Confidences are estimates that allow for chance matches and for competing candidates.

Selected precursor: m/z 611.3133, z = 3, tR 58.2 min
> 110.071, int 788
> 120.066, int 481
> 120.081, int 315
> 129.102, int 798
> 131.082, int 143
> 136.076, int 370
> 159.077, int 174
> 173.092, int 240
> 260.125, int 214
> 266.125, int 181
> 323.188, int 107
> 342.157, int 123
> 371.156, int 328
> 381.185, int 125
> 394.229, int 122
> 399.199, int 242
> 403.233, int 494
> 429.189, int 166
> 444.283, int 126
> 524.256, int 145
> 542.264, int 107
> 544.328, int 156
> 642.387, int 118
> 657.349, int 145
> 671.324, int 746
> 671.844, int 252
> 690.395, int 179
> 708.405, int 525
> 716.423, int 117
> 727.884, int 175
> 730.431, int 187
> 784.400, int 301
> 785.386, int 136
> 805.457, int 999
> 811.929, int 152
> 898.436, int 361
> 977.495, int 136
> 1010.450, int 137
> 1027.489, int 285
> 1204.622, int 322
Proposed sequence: GFHSIELNEPPLVHTAA - 0.99
PTMs: none
Formula: C83H126N22O25
Matched intensity: 51%
Backbone bonds with an ion: 7 of 16
Precursor neutral mass: 1830.918 Da
Order not fixed by the main ion series: G1-H3, I5-L7, P11-V13, H14-A17
Annotated peaks: 399.199: y4+ | 708.405: y7+ | 805.457: y8+ | 403.233: y8++ | 342.157: b3+ | 429.189: b4+ | 784.400: b7+ | 898.436: b8+ | 1027.489: b9+ | 381.185: y4-H2O+ | 690.395: y7-H2O+ | 394.229: y8-H2O++ | 524.256: b5-H2O+ | 1010.450: b9-NH3+ | 173.092: int TA | 544.328: int PPLVH | 110.071: imm H | 120.081: imm F
Likely also present: KLTTPTYGDLNHLVSAT (3+), giving 120.066: y1+ | 444.283: b4+ | 642.387: b6+ | 977.495: b9+ | 1204.622: b11+

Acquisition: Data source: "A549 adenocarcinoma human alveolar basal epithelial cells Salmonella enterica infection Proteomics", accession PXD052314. Species listed for the study: Escherichia coli and Homo sapiens. Experimental condition: strain: A549; material: cells. Undigested sample; no protease applied. Fragmentation was carried out by HCD, with Orbitrap Exploris 480 as the instrument.